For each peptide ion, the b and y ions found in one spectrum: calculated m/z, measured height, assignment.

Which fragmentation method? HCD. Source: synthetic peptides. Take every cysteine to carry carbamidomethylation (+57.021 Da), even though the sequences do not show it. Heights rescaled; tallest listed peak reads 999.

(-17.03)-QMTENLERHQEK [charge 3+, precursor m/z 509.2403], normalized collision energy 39
[147.113, 599] (y1)
[243.080, 480] (b2)
[276.155, 400] (y2)
[344.127, 400] (b3)
[349.191, 150] (y5(2+))
[404.214, 180] (y3)
[413.712, 200] (y6(2+))
[470.254, 450] (y7(2+))
[527.275, 999] (y8(2+))
[541.273, 320] (y4)
[561.753, 30] (b9(2+))
[591.797, 759] (y9(2+))
[625.783, 30] (b10(2+))
[642.321, 919] (y10(2+))
[690.304, 30] (b11(2+))
[697.374, 330] (y5)
[826.417, 490] (y6)
[939.501, 230] (y7)
[1053.544, 250] (y8)

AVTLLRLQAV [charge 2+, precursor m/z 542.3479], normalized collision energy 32
[118.086, 120] (y1)
[171.113, 420] (b2)
[189.123, 200] (y2)
[272.160, 210] (b3)
[317.182, 10] (y3)
[385.245, 30] (b4)
[406.771, 10] (y7(2+))
[430.266, 10] (y4)
[448.290, 20] (b8(2+))
[457.295, 10] (y8(2+))
[483.808, 10] (b9(2+))
[498.329, 20] (b5)
[586.367, 200] (y5)
[654.430, 90] (b6)
[699.451, 559] (y6)
[767.514, 50] (b7)
[812.535, 300] (y7)
[895.572, 200] (b8)
[913.583, 999] (y8)
[966.609, 60] (b9)
[1012.651, 10] (y9)

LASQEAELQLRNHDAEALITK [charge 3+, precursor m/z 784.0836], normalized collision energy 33
[147.113, 320] (y1)
[185.128, 999] (b2)
[248.160, 839] (y2)
[272.160, 140] (b3)
[361.245, 340] (y3)
[474.329, 200] (y4)
[499.269, 40] (y9(2+))
[529.262, 60] (b5)
[545.366, 190] (y5)
[634.341, 130] (y11(2+))
[674.408, 60] (y6)
[690.883, 90] (y12(2+))
[729.341, 50] (b7)
[745.445, 210] (y7)
[754.913, 190] (y13(2+))
[803.403, 210] (b14(2+))
[842.425, 50] (b8)
[860.472, 170] (y8)
[875.976, 380] (y15(2+))
[903.442, 480] (b16(2+))
[911.495, 719] (y16(2+))
[938.961, 380] (b17(2+))
[976.016, 649] (y17(2+))
[995.503, 150] (b18(2+))
[997.531, 70] (y9)
[1040.045, 150] (y18(2+))
[1083.568, 450] (b10)
[1111.574, 70] (y10)
[1119.080, 240] (y20(2+))

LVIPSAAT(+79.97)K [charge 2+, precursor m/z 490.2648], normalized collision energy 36
[147.113, 90] (y1)
[213.160, 999] (b2)
[326.244, 20] (b3)
[327.647, 50] (y6(2+))
[328.127, 20] (y2)
[399.164, 20] (y3)
[470.201, 30] (y4)
[557.233, 60] (y5)
[652.403, 20] (b7)
[654.286, 370] (y6)
[767.370, 80] (y7)

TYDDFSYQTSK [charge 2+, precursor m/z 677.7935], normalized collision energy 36
[147.113, 280] (y1)
[234.145, 430] (y2)
[265.118, 539] (b2)
[335.193, 949] (y3)
[380.145, 270] (b3)
[463.251, 490] (y4)
[495.172, 180] (b4)
[626.314, 539] (y5)
[713.346, 819] (y6)
[860.415, 549] (y7)
[975.442, 490] (y8)
[1090.469, 999] (y9)
[1253.532, 50] (y10)

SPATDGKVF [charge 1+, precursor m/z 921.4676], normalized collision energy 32
[185.092, 220] (b2)
[256.129, 340] (b3)
[357.177, 240] (b4)
[472.204, 390] (b5)
[529.225, 360] (b6)
[657.320, 889] (b7)
[756.389, 999] (b8)

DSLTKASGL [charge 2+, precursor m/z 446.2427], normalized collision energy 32
[132.102, 170] (y1)
[189.123, 170] (y2)
[203.066, 300] (b2)
[276.155, 40] (y3)
[316.150, 30] (b3)
[345.213, 60] (y7(2+))
[347.193, 60] (y4)
[417.198, 50] (b4)
[475.287, 320] (y5)
[545.293, 10] (b5)
[576.335, 999] (y6)
[616.330, 30] (b6)
[689.419, 290] (y7)
[703.362, 30] (b7)
[760.384, 30] (b8)

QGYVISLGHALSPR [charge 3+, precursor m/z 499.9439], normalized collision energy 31
[175.119, 150] (y1)
[186.087, 70] (b2)
[272.172, 130] (y2)
[340.696, 410] (y6(2+))
[349.151, 80] (b3)
[359.204, 200] (y3)
[369.206, 320] (y7(2+))
[425.748, 220] (y8(2+))
[448.219, 20] (b4)
[469.264, 999] (y9(2+))
[472.288, 440] (y4)
[525.806, 729] (y10(2+))
[543.325, 759] (y5)
[561.303, 60] (b5)
[575.341, 170] (y11(2+))
[648.335, 20] (b6)
[656.872, 60] (y12(2+))
[680.384, 190] (y6)
[685.383, 70] (y13(2+))
[737.405, 410] (y7)
[850.489, 100] (y8)
[937.521, 210] (y9)
[1050.605, 40] (y10)

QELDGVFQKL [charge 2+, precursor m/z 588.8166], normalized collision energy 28
[132.102, 186] (y1)
[258.108, 418] (b2)
[260.197, 859] (y2)
[388.255, 163] (y3)
[460.266, 163] (y8(2+))
[523.269, 186] (b9(2+))
[535.324, 999] (y4)
[642.309, 139] (b6)
[691.414, 697] (y6)
[806.441, 976] (y7)
[919.525, 743] (y8)
[1048.567, 139] (y9)

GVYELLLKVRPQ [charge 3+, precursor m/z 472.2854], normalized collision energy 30
[147.076, 30] (y1)
[157.097, 130] (b2)
[244.129, 70] (y2)
[314.200, 20] (y5(2+))
[370.742, 40] (y6(2+))
[400.230, 80] (y3)
[427.285, 70] (y7(2+))
[483.827, 270] (y8(2+))
[499.299, 200] (y4)
[508.313, 20] (b9(2+))
[548.348, 220] (y9(2+))
[627.394, 280] (y5)
[629.880, 999] (y10(2+))
[740.478, 290] (y6)
[853.562, 120] (y7)
[966.646, 90] (y8)
[1015.619, 20] (b9)

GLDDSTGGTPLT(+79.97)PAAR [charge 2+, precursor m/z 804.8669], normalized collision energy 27
[171.113, 40] (b2)
[175.119, 50] (y1)
[246.156, 20] (y2)
[286.140, 40] (b3)
[401.167, 60] (b4)
[414.246, 310] (y4)
[488.199, 50] (b5)
[561.271, 10] (y11(2+))
[589.246, 30] (b6)
[595.260, 50] (y5)
[646.268, 30] (b7)
[703.289, 20] (b8)
[805.397, 999] (y7)
[906.444, 60] (y8)
[963.466, 90] (y9)
[1014.474, 20] (b11)
[1020.487, 200] (y10)
[1121.535, 100] (y11)
[1208.567, 40] (y12)
[1323.594, 20] (y13)

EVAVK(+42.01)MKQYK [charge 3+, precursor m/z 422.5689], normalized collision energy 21
[147.113, 10] (y1)
[229.118, 10] (b2)
[349.189, 40] (y5(2+))
[434.241, 509] (y6(2+))
[483.776, 300] (y7(2+))
[519.294, 999] (y8(2+))
[568.828, 20] (y9(2+))
[569.329, 20] (b5)
[697.370, 30] (y5)
[867.476, 20] (y6)

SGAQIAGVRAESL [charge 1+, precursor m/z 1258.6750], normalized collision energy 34
[145.061, 60] (b2)
[216.098, 240] (b3)
[219.134, 90] (y2)
[344.156, 999] (b4)
[457.241, 440] (b5)
[528.278, 250] (b6)
[575.315, 160] (y5)
[585.299, 290] (b7)
[674.383, 60] (y6)
[684.367, 220] (b8)
[731.405, 190] (y7)
[802.442, 190] (y8)
[840.469, 509] (b9)
[911.506, 90] (b10)
[915.526, 140] (y9)
[1040.548, 689] (b11)
[1043.584, 70] (y10)
[1114.621, 70] (y11)
[1127.580, 240] (b12)
[1171.643, 60] (y12)

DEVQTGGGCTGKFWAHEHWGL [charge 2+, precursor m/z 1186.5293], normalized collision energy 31
[245.077, 999] (b2)
[344.145, 460] (b3)
[375.203, 150] (y3)
[472.204, 170] (b4)
[512.262, 729] (y4)
[573.251, 170] (b5)
[641.304, 320] (y5)
[744.316, 80] (b8)
[778.363, 569] (y6)
[843.386, 70] (y14(2+))
[849.400, 539] (y7)
[866.381, 100] (b16(2+))
[871.896, 150] (y15(2+))
[900.407, 220] (y16(2+))
[930.902, 230] (b17(2+))
[950.931, 599] (y17(2+))
[999.432, 919] (b18(2+))
[1014.960, 320] (y18(2+))
[1035.479, 330] (y8)
[1064.495, 490] (y19(2+))
[1092.471, 519] (b19(2+))
[1129.016, 300] (y20(2+))
[1182.548, 280] (y9)
[1337.579, 70] (b13)
[1367.664, 130] (y11)